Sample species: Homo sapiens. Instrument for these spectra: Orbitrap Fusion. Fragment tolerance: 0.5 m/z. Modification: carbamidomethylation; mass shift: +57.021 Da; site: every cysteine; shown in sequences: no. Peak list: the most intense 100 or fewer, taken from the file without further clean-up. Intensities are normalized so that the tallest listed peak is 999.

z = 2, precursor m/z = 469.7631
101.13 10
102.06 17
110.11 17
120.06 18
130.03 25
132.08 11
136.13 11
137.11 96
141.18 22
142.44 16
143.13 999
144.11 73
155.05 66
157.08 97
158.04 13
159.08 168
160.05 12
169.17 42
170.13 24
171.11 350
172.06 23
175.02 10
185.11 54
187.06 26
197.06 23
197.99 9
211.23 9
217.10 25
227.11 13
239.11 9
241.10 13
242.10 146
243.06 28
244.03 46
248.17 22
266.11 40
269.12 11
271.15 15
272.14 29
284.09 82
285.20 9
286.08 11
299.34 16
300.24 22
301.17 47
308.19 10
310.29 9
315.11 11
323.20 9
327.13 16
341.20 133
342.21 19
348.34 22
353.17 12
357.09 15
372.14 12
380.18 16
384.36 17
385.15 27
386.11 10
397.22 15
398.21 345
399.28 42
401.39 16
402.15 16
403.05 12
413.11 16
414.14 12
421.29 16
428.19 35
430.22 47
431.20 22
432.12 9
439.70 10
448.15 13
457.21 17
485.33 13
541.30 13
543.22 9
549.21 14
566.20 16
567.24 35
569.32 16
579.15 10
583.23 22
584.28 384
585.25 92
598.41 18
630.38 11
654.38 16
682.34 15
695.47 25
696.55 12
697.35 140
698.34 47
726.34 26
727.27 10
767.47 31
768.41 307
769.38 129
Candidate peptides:
* GIALWGGEK(+8.01) (confidence 0.99)
Monoisotopic mass: 937.5113 Da; Intensity explained: 69%; Source protein: Eukaryotic translation initiation factor 3 subunit B (EIF3B, P55884); Neutral mass: 937.512 Da
Ions assigned: 143.13 [a(2)] | 584.28 [y(5)] | 171.11 [b(2)] | 398.21 [y(4)] | 768.41 [y(7)] | 159.08 [imm W] | 242.10 [b(3)] | 697.35 [y(6)] | 341.20 [y(3)] | 769.38 [y(7) iso1] | 137.11 [y(1)-H2O] | 585.25 [y(5) iso1] | 284.09 [y(2)] | 155.05 [y(1)] | 698.34 [y(6) iso1] | 399.28 [y(4) iso1] | 266.11 [y(2)-H2O] | 567.24 [y(5)-NH3]